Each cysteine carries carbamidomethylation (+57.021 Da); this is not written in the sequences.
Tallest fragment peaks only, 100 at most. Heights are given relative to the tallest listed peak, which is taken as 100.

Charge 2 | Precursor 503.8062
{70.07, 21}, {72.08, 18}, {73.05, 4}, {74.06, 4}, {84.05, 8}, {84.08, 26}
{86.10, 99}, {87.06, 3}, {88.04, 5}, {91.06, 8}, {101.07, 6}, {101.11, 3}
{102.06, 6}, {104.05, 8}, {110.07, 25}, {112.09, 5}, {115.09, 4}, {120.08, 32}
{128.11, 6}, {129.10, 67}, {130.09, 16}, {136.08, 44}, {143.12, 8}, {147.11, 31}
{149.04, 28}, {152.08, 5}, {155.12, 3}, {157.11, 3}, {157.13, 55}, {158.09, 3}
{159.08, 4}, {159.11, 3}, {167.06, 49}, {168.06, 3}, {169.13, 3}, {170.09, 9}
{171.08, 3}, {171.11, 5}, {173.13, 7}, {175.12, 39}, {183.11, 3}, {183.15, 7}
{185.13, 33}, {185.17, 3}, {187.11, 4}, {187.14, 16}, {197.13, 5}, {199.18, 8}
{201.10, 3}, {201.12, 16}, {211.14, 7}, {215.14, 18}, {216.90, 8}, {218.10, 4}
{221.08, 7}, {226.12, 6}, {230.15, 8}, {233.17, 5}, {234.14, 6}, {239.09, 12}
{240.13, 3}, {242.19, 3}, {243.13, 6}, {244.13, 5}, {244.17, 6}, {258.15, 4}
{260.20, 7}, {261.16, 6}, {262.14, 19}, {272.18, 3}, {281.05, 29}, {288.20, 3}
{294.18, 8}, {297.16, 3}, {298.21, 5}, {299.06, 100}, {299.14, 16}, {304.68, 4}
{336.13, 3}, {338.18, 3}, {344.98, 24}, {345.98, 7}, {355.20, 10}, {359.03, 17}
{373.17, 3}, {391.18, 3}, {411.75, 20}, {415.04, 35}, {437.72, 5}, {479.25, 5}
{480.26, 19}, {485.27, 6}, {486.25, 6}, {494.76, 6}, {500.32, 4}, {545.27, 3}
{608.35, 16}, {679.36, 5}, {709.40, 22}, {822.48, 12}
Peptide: AIITKSFAR - confident, 99%
Share of listed intensity explained: 31%; Bond coverage: 5 of 8; From protein: Aconitate hydratase, mitochondrial (Aco2, Q99KI0); Location: 685-693; Species: Mus musculus; Measured neutral mass: 1005.598 Da; Order not shown by the fragments: A1-I2, S6-A8
What each peak is: y1 = 175.12; y4 = 480.26; y5 = 608.35; y5²⁺ = 304.68; y6 = 709.40; y6²⁺ = 355.20; y7 = 822.48; y7²⁺ = 411.75; b2 = 185.13; b3 = 298.21; y1-H2O = 157.11; y1-NH3 = 158.09; a2 = 157.13; Imm-T = 74.06; Imm-K-NH3 = 84.08; Imm-L/I = 86.10; Imm-K = 101.11; Imm-R-NH3 = 112.09; Imm-F = 120.08

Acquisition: Organism(s): Mus musculus. Conditions of this sample: strain: C57BL/6; material: jejunum enterocytes. Enzyme used for proteolysis: trypsin. The data were collected using HCD fragmentation.